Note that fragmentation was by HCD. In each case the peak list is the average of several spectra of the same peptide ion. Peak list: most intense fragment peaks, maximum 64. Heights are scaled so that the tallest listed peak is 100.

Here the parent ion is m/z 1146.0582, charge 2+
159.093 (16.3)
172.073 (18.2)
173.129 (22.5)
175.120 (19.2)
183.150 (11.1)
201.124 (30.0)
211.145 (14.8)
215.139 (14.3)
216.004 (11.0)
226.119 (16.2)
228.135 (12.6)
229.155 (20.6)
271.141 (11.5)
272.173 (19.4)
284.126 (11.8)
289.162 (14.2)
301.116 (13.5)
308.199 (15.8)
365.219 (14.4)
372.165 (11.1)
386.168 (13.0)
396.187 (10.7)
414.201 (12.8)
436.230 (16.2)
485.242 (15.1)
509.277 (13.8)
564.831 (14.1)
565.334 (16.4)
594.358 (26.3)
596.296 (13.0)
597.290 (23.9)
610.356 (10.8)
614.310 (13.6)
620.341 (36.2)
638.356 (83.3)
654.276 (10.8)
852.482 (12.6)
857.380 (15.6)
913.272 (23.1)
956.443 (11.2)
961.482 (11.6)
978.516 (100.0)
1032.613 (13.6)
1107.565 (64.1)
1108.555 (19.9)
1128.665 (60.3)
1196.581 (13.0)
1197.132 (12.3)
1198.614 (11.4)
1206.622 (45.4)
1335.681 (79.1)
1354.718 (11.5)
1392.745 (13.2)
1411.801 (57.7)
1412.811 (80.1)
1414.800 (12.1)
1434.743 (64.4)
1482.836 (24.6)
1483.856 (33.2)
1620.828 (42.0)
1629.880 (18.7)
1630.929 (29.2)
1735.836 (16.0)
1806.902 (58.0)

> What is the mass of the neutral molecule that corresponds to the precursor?
Take the m/z, subtract 1.00728, multiply what remains by 2, and you get 2290.102 Da.

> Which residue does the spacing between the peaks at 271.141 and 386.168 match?
Gap: 115.027 | Match: aspartate (D) | Residue mass: 115.027

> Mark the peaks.
978.516 y9, 1335.681 y12, 1434.743 y13, 1107.565 y10, 1806.902 y16, 1206.622 y11, 1620.828 y14, 620.341 y6, 1108.555 y20-H2O++, 175.120 y1, 172.073 b2, 159.093 imm. W, 436.230 y4, 857.380 b8, 485.242 b5, 289.162 y3, 386.168 b4, 961.482 y9-NH3, 271.141 b3, 956.443 b9, 654.276 b7-NH3

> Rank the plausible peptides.
GNVDVGEWVEVEPFNALFGGR [almost certain, 99%]

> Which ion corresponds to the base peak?
Peak m/z 978.516 -> y9: the last 9 residues (PFNALFGGR), charge 1+.

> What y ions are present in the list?
y1, y3, y4, y6, y9, y10, y11, y12, y13, y14 and y16.